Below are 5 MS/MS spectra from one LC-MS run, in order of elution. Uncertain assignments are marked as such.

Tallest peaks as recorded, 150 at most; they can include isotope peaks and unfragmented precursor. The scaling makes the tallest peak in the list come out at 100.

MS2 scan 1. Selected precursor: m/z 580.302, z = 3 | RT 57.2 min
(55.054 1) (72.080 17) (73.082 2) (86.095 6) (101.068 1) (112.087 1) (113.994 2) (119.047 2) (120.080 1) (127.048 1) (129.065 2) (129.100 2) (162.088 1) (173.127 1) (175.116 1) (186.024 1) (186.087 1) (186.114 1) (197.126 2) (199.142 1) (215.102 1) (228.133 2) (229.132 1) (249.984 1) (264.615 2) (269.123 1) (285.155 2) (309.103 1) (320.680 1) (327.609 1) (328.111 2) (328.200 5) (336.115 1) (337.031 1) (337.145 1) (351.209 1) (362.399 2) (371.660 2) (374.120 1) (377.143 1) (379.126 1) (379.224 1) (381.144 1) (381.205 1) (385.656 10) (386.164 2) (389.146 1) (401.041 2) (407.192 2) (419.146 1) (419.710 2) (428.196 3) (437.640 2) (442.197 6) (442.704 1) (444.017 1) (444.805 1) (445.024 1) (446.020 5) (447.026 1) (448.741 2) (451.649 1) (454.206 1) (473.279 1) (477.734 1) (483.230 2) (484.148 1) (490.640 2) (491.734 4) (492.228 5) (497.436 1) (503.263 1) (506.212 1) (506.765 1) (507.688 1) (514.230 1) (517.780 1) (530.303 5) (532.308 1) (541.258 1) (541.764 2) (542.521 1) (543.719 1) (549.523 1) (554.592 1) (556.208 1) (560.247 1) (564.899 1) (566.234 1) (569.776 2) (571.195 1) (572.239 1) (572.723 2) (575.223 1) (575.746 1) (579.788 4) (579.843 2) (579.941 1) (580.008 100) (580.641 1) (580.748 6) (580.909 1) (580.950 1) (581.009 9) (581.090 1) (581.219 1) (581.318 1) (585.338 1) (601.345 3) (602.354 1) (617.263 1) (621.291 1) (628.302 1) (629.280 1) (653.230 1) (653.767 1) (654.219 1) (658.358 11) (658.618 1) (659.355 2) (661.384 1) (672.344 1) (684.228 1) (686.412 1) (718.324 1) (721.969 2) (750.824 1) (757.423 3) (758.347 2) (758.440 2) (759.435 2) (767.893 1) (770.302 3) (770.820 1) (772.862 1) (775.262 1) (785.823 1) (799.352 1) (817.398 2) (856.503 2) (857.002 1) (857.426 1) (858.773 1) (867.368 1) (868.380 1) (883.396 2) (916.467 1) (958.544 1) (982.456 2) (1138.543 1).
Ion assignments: no ion series assigned
Candidates: unidentified

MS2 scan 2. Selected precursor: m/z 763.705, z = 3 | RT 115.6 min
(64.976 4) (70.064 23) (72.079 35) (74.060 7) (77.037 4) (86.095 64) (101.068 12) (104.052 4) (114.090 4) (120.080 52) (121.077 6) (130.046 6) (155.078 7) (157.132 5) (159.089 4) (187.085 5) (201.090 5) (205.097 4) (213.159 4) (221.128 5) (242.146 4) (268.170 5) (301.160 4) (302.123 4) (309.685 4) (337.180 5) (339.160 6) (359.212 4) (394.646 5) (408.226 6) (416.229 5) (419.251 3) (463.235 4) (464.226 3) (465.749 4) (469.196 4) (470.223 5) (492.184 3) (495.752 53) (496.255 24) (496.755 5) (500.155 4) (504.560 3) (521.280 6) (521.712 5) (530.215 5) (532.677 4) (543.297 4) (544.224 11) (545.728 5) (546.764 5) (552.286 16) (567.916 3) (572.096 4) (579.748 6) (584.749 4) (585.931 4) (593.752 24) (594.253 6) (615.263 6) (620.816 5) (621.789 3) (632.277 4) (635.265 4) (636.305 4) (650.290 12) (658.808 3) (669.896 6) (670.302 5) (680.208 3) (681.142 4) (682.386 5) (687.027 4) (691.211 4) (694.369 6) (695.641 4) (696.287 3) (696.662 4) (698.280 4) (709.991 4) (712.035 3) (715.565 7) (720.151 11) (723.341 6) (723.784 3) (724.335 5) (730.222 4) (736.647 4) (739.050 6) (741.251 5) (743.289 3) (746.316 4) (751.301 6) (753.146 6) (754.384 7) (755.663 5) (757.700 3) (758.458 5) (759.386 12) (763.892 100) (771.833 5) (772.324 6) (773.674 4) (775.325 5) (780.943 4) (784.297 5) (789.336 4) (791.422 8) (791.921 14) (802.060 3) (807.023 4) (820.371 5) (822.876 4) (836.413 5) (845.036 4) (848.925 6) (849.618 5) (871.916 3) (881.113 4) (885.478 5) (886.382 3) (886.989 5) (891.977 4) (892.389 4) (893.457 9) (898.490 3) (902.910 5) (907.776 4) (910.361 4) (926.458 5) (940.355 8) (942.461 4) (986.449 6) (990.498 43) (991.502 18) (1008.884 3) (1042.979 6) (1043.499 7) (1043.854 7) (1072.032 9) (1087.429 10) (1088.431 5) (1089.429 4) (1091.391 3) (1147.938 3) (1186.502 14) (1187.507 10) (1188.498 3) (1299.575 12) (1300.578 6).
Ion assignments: Imm-L/I (86.095), y9^2 (495.752), Imm-F (120.080), y9 (990.498), Imm-V (72.079), y9^2 13C (496.255), Imm-P (70.064), y9 13C (991.502), y10^2 (552.286), b11 (1186.502), b12 (1299.575), b11 13C (1187.507), b10 (1087.429), y8 (893.457), b9 (940.355), y6 (723.341), y4 (521.280), y19^2 (1042.979), y15^2 (848.925), b12 13C (1300.578), int PGLSD (470.223), y9^2 13C2 (496.755), b2-18 (187.085), y7 (836.413), b10 13C (1088.431), y10-18^2 (543.297), b10 13C2 (1089.429), b7 (730.222), y5 (636.305), int VL (213.159), b2 (205.097), prec-18^3 (757.700)
Candidates:
1) FGDSDADPLFVLPGLSDAFQR, carrying a sodium ion in place of a proton (+21.982 Da) at an undetermined site | 0.90
Protein: Alpha/beta hydrolase (hydD, I3R523)

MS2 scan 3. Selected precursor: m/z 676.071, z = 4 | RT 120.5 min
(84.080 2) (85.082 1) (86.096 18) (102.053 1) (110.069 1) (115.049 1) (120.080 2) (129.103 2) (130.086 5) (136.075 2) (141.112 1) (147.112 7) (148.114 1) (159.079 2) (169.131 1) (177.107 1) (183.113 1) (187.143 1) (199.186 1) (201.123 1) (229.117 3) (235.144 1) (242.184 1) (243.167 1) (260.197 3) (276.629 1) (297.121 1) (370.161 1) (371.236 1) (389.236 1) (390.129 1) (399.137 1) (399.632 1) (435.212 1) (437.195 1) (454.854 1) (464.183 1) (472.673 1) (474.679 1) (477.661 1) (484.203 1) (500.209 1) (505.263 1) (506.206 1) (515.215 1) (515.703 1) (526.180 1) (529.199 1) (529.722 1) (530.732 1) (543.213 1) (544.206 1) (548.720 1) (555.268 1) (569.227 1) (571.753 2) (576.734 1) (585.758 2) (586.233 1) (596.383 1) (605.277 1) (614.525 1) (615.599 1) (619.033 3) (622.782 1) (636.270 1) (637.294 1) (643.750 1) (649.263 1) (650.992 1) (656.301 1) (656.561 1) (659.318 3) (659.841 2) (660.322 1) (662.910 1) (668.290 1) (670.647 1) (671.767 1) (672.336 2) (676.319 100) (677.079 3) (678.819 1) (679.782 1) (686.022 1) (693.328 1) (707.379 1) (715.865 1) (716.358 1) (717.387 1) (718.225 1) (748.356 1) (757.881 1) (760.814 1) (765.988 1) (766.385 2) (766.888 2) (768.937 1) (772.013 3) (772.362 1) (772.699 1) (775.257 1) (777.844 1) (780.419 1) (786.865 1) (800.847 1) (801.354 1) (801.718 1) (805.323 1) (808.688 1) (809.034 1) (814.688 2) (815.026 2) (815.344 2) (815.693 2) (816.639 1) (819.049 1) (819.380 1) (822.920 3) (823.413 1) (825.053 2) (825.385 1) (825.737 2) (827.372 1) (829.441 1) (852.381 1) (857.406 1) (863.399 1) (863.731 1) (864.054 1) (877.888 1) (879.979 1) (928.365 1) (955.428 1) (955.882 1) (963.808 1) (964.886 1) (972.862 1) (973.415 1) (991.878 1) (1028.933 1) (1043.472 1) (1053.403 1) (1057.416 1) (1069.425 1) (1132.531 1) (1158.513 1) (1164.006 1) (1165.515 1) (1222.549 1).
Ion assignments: Imm-L/I (86.096), y1 (147.112), y1-17 (130.086), y2 (260.197), b2 (229.117), y14^2 (822.920), y11^2 (659.318), Imm-K-17 (84.080), y13^2 (766.385), y1-18 (129.103), y13^2 13C (766.888), Imm-F (120.080), y22^3 (825.053), y12^2 (715.865), y3 (389.236), y20^3 (772.362), a2 (201.123), y22^3 13C (825.385), y1 13C (148.114), y20^3 13C (772.699), y23^3 13C (863.731), y2-18 (242.184), y23^3 (863.399), b10 (1057.416), y3-18 (371.236), y13-17^2 (757.881), Imm-K-17 13C (85.082), y2-17 (243.167), y7-17^2 (437.195)
Candidates:
1) LDASDAGEFLITLGEQLRDDDELK with a calcium ion in place of two protons (+37.947 Da); the site is not settled | 0.40
2) another sequence or form | 0.60

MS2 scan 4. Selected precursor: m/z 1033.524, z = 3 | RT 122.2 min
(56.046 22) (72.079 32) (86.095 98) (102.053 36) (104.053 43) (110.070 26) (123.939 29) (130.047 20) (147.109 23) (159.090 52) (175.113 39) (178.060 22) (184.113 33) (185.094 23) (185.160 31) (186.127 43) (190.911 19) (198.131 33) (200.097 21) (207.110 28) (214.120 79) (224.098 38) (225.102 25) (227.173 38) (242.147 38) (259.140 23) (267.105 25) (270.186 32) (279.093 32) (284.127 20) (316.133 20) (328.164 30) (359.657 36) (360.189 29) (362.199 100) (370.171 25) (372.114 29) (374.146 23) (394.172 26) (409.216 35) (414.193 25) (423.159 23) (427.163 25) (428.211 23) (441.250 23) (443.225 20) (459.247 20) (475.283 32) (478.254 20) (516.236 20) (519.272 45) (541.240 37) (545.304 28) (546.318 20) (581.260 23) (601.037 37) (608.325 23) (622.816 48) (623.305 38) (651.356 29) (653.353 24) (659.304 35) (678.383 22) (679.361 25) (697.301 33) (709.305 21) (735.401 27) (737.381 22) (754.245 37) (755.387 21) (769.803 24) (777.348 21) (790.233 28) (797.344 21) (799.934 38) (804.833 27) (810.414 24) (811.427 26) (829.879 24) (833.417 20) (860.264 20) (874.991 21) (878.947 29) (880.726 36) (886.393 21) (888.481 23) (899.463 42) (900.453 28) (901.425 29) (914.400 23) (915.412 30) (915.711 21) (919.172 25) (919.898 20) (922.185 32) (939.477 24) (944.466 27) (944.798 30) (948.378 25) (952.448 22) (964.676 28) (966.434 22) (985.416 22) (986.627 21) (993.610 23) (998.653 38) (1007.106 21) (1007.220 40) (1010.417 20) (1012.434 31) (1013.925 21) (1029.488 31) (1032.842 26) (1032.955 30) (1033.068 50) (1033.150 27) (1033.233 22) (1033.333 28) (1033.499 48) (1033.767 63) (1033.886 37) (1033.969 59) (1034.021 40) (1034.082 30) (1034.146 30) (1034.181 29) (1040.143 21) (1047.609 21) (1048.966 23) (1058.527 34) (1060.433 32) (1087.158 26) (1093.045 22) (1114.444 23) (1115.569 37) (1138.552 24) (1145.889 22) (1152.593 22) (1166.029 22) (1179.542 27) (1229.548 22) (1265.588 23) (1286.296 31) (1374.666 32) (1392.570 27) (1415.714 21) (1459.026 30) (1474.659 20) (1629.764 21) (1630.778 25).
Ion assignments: no ion series assigned
Candidates: none found

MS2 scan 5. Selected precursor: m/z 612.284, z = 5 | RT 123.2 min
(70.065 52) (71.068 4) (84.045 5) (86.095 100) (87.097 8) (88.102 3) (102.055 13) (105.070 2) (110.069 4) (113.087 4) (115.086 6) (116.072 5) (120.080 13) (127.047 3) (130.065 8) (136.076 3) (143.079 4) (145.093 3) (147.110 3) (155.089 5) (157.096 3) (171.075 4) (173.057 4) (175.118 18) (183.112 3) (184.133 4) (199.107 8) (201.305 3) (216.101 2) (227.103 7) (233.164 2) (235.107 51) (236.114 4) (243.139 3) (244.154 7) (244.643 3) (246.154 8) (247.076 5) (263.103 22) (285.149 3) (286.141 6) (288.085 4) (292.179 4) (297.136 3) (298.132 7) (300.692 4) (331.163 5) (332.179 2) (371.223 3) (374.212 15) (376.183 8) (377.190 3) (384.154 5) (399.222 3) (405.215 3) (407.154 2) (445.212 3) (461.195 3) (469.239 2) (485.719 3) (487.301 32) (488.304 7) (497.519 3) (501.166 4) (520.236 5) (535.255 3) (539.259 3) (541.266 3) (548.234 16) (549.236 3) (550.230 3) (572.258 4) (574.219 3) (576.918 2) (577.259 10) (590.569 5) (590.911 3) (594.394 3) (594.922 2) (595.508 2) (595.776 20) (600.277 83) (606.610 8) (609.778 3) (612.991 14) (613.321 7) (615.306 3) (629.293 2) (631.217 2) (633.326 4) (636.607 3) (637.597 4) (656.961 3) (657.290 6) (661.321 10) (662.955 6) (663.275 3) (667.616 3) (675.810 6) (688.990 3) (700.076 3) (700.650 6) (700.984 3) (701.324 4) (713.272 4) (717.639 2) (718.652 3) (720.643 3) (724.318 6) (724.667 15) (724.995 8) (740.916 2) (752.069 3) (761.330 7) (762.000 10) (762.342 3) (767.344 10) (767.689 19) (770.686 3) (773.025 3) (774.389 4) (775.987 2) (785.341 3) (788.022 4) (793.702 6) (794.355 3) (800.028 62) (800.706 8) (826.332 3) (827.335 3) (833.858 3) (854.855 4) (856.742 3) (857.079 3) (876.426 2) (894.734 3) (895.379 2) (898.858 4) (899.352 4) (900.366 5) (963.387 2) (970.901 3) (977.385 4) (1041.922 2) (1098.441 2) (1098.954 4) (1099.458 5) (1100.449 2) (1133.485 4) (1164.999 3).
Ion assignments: Imm-L/I (86.095), Imm-P (70.065), a2 (235.107), y4 (487.301), b2 (263.103), y1 (175.118), b5 (548.234), y3 (374.212), Imm-E (102.055), Imm-F (120.080), b6 (661.321), y19^3 (767.344), y2 (246.154), int PE-28 (199.107), b3 (376.183), int PE (227.103), y4^2 (244.154), y4 13C (488.304), y18^3 (724.318), int LDG (286.141), y17^3 (700.650), y16^3 (662.955), a5 (520.236), int DM (247.076), Imm-E-18 (84.045), Imm-P 13C (71.068), y17^3 13C2 (701.324), Imm-H (110.069), y5-17^2 (292.179), a6 (633.326), int DG (173.057), y5^2 (300.692), Imm-Y (136.076), y23^3 (894.734), b5 13C (549.236), int LDGL (399.222), y17^3 13C (700.984), y9^2 (535.255), b3 13C (377.190), y14^3 (576.918)
Candidates:
1) DFLDGLPEALEEYHDMITSNEILQAR with a calcium ion in place of two protons (+37.947 Da); the site is not settled | 0.90
Protein: NADH dehydrogenase, subunit CD (Ubiquinone) (nuoCD, I3R386)

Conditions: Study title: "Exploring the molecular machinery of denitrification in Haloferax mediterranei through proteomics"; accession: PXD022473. organism=Haloferax mediterranei ATCC 33500. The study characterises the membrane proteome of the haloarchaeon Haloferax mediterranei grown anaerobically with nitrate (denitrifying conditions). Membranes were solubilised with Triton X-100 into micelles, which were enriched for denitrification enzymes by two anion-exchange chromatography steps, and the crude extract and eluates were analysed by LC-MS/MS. Membrane pellet solubilised with Triton X-100, enriched by DEAE-Sepharose then Q-Sepharose; TCA precipitation, reduction, alkylation, trypsin in-solution digestion, C18 desalting; Agilent 1290 LC with AdvanceBio peptide mapping column, 6550 QTOF, positive ESI, Auto MS/MS top 20. Digestion of the proteins employed trypsin. Fragmentation | CID.